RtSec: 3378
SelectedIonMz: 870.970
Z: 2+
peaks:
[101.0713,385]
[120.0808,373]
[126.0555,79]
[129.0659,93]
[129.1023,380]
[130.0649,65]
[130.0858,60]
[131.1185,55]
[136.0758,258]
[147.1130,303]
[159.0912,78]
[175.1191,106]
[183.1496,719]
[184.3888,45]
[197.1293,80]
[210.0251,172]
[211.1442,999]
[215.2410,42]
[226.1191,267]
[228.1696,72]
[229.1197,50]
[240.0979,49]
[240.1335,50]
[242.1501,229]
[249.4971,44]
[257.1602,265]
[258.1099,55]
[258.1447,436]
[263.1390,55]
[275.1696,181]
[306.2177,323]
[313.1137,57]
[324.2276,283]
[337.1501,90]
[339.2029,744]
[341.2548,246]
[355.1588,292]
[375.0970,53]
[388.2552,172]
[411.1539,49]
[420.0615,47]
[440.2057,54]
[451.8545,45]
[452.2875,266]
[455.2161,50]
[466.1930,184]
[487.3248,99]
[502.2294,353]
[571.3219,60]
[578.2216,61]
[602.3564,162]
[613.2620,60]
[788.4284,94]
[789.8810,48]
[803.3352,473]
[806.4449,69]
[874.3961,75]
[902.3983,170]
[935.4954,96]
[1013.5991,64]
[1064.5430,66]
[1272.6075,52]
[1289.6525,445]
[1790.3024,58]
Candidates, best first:
1. LPLQPQEFWDVIQK (prob. 0.99)
Modified residues: none
Elemental formula: C83H125N19O22
From protein: Dynein axonemal heavy chain 3 (DNAH3, Q8TD57)
Position in protein: 378-391
Species: Homo sapiens
Stretches of unproven order: L1-P2, P5-Q6
Labelled peaks: 101.0713 imm. Q, 120.0808 imm. F, 129.1023 y1-H2O, 130.0858 y1-NH3, 147.1130 y1, 159.0912 imm. W, 183.1496 a2, 211.1442 b2, 226.1191 int(QP), 240.0979 int(QE-H2O), 242.1501 int(LQ), 257.1602 y2-H2O, 258.1099 int(QE), 258.1447 y2-NH3, 275.1696 y2, 306.2177 b3-H2O, 324.2276 b3, 337.1501 int(PQE-H2O), 339.2029 int(PLQ), 355.1588 int(PQE), 388.2552 y3, 452.2875 b4, 487.3248 y4, 502.2294 int(PQEF), 578.2216 int(EFWD), 602.3564 y5, 788.4284 y6, 803.3352 int(PQEFWD), 806.4449 b7, 935.4954 y7, 1064.5430 y8, 1289.6525 y10

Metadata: Derived from Homo sapiens. The sample: material: ejaculated spermatozoa. Proteins were digested with trypsin. Fragmentation mode: HCD.